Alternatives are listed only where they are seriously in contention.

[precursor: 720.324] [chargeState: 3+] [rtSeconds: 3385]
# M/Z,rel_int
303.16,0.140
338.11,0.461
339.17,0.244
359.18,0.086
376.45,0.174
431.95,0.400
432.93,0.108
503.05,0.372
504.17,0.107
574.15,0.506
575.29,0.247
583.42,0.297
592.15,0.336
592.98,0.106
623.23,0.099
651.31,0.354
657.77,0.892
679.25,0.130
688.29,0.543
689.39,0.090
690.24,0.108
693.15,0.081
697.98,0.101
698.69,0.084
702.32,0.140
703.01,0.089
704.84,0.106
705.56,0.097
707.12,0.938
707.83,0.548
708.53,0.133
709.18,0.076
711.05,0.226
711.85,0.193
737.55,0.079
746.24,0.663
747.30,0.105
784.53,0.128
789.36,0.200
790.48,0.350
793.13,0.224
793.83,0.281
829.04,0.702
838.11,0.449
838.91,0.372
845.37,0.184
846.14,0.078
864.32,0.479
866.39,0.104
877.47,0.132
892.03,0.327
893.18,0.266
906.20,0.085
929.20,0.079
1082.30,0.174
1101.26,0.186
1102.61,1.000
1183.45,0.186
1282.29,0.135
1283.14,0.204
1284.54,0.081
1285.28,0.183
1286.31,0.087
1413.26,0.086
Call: (+229.16)-M(+15.99)AGTMETSEMVN(+0.98)GAAEQR, 80% or (+229.16)-MAGTM(+15.99)ETSEMVN(+0.98)GAAEQR, 15%
Protein match: Spectrin beta chain, non-erythrocytic 1 (Sptbn1, Q62261) | Organism: Mus musculus
Peak labels, taking the likeliest candidate: 303.16 is y2; 431.95 is y3; 432.93 is y3 M+1; 503.05 is y4; 504.17 is y4 M+1; 574.15 is y5; 575.29 is y5 M+1; 583.42 is b9-H2O++; 592.15 is b9++; 657.77 is b10++; 707.12 is b11++; 709.18 is a5; 746.24 is y7; 747.30 is y7 M+1; 793.13 is b13++; 829.04 is b14++; 845.37 is y8; 864.32 is b15++; 866.39 is b6; 892.03 is y17++; 929.20 is b16++; 1183.45 is b9

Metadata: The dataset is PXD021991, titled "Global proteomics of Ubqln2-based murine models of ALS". Organisms in this study: Homo sapiens and Mus musculus. Recorded for this sample: material: hippocampus; tmt channels: Ubqln2 knockout and wild type littermates mixed; method: TMT10-plex SPS-MS3, Orbitrap Fusion; fraction: 7. The protein sample was treated with trypsin for digestion. Fragmentation method: CID. Fragments were measured at unit resolution, so match them within 0.5 m/z.